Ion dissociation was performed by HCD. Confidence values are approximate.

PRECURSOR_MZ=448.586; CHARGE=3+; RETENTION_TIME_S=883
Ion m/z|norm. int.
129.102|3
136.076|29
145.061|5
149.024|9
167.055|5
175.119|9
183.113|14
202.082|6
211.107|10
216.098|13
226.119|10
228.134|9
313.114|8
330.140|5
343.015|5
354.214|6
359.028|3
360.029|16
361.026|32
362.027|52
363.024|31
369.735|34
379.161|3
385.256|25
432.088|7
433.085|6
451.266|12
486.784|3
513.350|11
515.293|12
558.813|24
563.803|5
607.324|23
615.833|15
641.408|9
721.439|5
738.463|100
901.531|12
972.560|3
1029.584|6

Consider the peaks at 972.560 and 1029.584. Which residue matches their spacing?
A difference of 57.024 is observed; it matches glycine (G), residue mass 57.021.

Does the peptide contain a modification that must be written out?
The answer is no.

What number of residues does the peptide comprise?
12 residues long.

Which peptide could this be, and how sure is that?
LNSGAYPQKPLR [99%]

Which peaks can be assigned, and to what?
136.076 → imm Y
145.061 → int(SG)
175.119 → y1
202.082 → int(NS)
211.107 → b2-NH3
216.098 → int(SGA)
226.119 → int(PQ)
228.134 → b2
330.140 → int(NSGA)
354.214 → int(PQK)
369.735 → y6++
379.161 → int(SGAY)
385.256 → y3
451.266 → y7++
486.784 → y8++
513.350 → y4
515.293 → y9++
558.813 → y10++
607.324 → y11-NH3++
615.833 → y11++
641.408 → y5
721.439 → y6-NH3
738.463 → y6
901.531 → y7
972.560 → y8
1029.584 → y9